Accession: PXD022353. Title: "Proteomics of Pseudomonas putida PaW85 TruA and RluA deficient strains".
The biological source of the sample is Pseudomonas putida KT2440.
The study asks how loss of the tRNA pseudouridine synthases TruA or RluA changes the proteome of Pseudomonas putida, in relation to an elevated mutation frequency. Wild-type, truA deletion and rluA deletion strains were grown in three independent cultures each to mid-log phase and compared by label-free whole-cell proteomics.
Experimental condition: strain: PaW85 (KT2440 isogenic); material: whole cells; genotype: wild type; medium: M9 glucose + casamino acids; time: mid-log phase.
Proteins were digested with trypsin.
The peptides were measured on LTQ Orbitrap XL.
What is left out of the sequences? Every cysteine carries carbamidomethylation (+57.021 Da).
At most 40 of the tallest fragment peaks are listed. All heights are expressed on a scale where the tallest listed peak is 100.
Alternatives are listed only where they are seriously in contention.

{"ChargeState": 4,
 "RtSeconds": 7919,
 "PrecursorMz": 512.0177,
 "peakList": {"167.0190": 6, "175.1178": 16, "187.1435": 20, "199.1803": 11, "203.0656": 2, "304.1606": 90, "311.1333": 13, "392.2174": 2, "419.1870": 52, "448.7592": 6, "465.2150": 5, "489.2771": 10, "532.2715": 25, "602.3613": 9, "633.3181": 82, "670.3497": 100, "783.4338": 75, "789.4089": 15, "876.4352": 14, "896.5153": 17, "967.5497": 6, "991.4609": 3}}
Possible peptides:
  RPVTTDLLASDSGVTIDER (very strong, 99%)
Mods: none
Error: -1.0 ppm
Bond coverage: 12 of 18
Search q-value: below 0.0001
Organism: Pseudomonas putida
Neutral mass: 2044.042 Da
Order taken from the database: R1-D6, G13-V14
Fragment matches: y1 at 175.1178, y2 at 304.1606, y3 at 419.1870, y4 at 532.2715, y5 at 633.3181, y7 at 789.4089, y8 at 876.4352, y9 at 991.4609, b6 at 670.3497, b7 at 783.4338, b7++ at 392.2174, b8 at 896.5153, b8++ at 448.7592, b9 at 967.5497, int SD at 203.0656